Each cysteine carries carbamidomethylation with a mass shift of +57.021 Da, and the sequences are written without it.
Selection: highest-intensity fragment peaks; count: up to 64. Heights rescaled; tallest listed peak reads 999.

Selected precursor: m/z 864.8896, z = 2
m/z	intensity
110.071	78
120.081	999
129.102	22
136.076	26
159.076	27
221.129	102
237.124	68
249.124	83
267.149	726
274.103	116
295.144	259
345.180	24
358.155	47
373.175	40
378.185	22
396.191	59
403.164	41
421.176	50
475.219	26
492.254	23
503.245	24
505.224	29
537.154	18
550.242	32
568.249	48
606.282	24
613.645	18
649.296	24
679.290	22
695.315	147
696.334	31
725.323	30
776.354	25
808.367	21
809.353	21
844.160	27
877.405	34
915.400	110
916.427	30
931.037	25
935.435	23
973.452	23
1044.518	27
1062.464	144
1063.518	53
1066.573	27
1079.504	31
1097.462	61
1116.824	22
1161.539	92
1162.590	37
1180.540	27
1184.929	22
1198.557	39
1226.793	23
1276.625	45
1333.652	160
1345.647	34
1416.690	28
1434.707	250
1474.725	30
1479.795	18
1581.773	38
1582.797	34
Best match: FFTGDVFGYHGYTFA
Match probability: 99%
Formula: C86H105N17O22 | Theoretical neutral mass: 1727.7620 Da | Mass error: +1.5 ppm | Source protein: SUMO-activating enzyme subunit 1 (SAE1, Q9UBE0) | Residues whose order the peaks leave open: G4-D5, G8-Y9, H10-T13, F14-A15
Assignments: y2 = 237.124 | y6 = 695.315 | y8 = 915.400 | y9 = 1062.464 | y10 = 1161.539 | b2 = 295.144 | b3 = 396.191 | b5 = 568.249 | b3-H2O = 378.185 | b6-H2O = 649.296 | a2 = 267.149 | int(TG) = 159.076 | int(FT-CO) = 221.129 | int(FT) = 249.124 | int(TGD) = 274.103 | int(TGDV) = 373.175 | int(FGYH) = 505.224 | imm(H) = 110.071 | imm(F) = 120.081 | imm(Y) = 136.076

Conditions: Organism(s): Homo sapiens. Note that fragmentation was by HCD.